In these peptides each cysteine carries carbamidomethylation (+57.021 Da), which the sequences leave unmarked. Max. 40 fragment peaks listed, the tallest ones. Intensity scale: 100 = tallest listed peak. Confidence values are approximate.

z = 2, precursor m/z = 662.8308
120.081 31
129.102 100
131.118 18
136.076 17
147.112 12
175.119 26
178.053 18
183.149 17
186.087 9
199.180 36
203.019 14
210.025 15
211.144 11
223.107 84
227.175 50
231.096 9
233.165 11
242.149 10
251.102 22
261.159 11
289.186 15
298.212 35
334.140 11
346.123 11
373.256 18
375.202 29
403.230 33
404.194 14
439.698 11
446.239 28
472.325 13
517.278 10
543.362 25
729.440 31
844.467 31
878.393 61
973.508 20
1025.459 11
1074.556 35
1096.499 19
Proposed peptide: SYTEDWAVVVR, 99%
Mods: none
Calculated monoisotopic mass: 1323.6459 Da
Error: +0.9 ppm
Bonds covered: 8 of 10
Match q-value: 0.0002
Taxon: Mus musculus
Identified fragments: {"223.107": "a2", "298.212": "int. VVV", "1074.556": "y9", "844.467": "y7", "729.440": "y6", "175.119": "y1", "543.362": "y5", "251.102": "b2", "973.508": "y8", "373.256": "y3", "136.076": "imm(Y)", "472.325": "y4", "334.140": "b3-H2O", "346.123": "int. TED"}

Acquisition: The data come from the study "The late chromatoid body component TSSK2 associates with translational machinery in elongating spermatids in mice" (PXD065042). This one is from Mus musculus. Conditions of this sample: strain: C57BL/6; material: testis lysate; treatment: anti-TSSK2 immunoprecipitation; extract: co-immunoprecipitation on Protein G beads. Digested with trypsin. Spectra were acquired by HCD fragmentation; the instrument was Q Exactive HF.